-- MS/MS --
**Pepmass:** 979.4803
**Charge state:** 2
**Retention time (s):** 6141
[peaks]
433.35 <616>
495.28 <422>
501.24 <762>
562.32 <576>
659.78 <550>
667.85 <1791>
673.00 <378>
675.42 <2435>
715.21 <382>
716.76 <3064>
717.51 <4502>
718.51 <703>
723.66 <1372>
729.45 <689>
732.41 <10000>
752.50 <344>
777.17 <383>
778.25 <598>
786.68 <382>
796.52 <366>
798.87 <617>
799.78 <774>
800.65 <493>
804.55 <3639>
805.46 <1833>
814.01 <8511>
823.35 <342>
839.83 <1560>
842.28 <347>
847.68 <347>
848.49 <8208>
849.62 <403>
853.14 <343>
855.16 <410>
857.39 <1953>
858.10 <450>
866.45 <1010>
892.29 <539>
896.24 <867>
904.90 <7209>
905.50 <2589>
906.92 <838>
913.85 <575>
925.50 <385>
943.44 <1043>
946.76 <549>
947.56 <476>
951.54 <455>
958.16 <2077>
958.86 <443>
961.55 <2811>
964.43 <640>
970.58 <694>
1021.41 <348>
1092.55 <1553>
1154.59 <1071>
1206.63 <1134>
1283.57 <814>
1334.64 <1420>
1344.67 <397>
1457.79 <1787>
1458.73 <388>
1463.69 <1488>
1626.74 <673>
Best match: [TMTpro]-QEIEC[Carbamidomethyl]QNQEYSLL, probability 99%
Formula: C77[13C]7H133N19[15N]2O30S; Mass error: +1.9 ppm; Explained intensity: 21%; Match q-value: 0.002; Protein: Keratin, type I cytoskeletal 9 (KRT9, P35527); Position in protein: 428-440; Protein's organism: Homo sapiens; Peptide ends: one end was not made by the enzyme
Annotated peaks: b(1) 433.35 | y(4) 495.28 | b(2) 562.32 | b(3) 675.42 | y(6) 752.50 | b(4) 804.55 | b(4) iso1 805.46 | y(7) 866.45 | b(5) 964.43 | p-H2O++ 970.58 | b(6) 1092.55 | y(9) 1154.59 | b(7) 1206.63 | y(10) 1283.57 | b(8) 1334.64 | b(9) 1463.69 | b(10) 1626.74

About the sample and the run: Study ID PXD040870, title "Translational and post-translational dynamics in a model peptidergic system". Sample source (organism): Rattus norvegicus. Sample conditions: strain: Sprague Dawley; material: supraoptic nucleus (neuronal cell bodies); group: treatments mixed within TMT plex: control and 48 h water deprivation; fraction: 12. The digest was prepared with trypsin. Instrument: Orbitrap Fusion Lumos (fragmentation by CID). Expect fragment mass errors of up to 0.5 m/z.